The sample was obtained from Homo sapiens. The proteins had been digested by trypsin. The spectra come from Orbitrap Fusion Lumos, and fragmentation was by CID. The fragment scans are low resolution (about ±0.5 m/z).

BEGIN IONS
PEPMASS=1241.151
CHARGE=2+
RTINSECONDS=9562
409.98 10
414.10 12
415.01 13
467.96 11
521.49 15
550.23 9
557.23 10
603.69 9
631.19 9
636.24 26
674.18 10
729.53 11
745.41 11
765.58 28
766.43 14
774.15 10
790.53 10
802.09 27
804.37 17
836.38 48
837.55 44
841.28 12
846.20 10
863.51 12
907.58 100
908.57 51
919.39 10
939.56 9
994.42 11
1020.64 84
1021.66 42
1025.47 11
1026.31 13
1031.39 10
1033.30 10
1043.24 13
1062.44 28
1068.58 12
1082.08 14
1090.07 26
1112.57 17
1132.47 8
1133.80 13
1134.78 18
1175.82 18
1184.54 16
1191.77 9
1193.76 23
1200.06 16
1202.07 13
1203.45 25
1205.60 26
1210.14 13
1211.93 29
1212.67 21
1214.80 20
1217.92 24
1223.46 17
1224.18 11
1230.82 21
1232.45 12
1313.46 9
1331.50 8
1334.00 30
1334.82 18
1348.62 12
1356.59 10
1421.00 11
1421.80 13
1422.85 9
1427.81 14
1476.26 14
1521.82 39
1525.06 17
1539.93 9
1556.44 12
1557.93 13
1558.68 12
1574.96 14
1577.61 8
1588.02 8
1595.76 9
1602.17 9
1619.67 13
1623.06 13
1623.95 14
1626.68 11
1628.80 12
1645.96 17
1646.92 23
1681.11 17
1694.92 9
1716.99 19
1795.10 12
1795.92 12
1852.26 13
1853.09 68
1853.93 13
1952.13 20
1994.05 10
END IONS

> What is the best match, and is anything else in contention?
- SQDAEVGDGTTSVTLLAAEFLK[+229.1629] (prob. 0.99)

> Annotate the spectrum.
y3 (636.24) | y4 (765.58) | y4 M+1 (766.43) | y5 (836.38) | b9-18 (841.28) | y6 (907.58) | y6 M+1 (908.57) | y7 (1020.64) | y7 M+1 (1021.66) | y8 (1133.80) | p-18^2 (1232.45) | b14-17 (1331.50) | y10 (1334.00) | y10 M+1 (1334.82) | b14 (1348.62) | y11 (1421.00) | y12 (1521.82) | b16 (1574.96) | y13 (1623.06) | y13 M+1 (1623.95) | b17-17 (1628.80) | b17 (1645.96) | b18 (1716.99) | y15 (1795.10) | y15 M+1 (1795.92)

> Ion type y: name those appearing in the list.
y3, y4, y5, y6, y7, y8, y10, y11, y12, y13 and y15.